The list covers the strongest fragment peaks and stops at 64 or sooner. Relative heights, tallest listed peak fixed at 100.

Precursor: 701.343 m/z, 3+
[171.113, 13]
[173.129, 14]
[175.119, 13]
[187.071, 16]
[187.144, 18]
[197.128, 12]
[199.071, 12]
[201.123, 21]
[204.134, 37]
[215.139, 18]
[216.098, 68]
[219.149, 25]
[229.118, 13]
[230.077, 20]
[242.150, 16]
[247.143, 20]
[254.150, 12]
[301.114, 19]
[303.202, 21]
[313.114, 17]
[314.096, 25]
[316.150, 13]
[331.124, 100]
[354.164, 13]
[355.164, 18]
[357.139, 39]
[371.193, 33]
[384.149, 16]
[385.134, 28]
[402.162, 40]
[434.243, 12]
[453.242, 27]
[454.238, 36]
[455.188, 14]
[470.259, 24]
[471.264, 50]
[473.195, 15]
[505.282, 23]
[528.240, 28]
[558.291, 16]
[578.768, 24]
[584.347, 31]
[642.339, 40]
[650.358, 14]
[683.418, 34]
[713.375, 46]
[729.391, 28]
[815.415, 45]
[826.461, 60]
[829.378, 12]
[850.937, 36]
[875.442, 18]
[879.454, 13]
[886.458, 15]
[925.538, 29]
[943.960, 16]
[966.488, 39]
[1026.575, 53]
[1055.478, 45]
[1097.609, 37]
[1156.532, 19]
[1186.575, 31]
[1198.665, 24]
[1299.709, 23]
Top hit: unknown

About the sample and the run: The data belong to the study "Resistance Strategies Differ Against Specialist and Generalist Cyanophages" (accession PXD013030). Peptides were produced with trypsin as the protease. Instrument: Q Exactive; fragmentation: HCD.